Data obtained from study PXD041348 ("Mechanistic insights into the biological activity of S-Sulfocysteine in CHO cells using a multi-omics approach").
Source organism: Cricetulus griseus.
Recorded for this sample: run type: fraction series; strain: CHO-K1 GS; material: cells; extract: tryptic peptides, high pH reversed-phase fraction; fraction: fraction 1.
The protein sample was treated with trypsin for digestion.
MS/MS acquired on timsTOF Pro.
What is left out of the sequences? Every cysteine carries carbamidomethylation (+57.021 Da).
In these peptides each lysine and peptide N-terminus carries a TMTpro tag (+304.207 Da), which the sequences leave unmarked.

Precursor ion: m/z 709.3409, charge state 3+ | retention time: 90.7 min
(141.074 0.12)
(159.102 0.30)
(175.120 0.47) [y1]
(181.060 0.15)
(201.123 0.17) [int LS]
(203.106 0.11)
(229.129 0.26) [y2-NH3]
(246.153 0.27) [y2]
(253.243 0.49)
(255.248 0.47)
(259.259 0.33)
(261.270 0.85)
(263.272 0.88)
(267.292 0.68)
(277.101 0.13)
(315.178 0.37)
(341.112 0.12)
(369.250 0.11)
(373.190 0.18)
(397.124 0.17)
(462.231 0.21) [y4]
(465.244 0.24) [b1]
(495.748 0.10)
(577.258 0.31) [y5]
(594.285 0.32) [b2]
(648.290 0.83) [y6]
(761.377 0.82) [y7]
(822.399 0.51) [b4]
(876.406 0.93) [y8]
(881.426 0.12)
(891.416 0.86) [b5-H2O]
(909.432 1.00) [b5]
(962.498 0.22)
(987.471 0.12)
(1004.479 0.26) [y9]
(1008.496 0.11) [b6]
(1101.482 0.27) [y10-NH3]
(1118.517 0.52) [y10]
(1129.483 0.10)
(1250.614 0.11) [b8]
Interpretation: CEDLSVNQDLADTDAR (secure)
Modifications: only the fixed ones | Formula: C79[13C]7H141N23[15N]2O35S | Precursor error: +4.3 ppm | Backbone bonds with an ion: 13 of 15 | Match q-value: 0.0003 | Observed mass: 2125.001 Da | Order taken from the database: D3-L4, T13-D14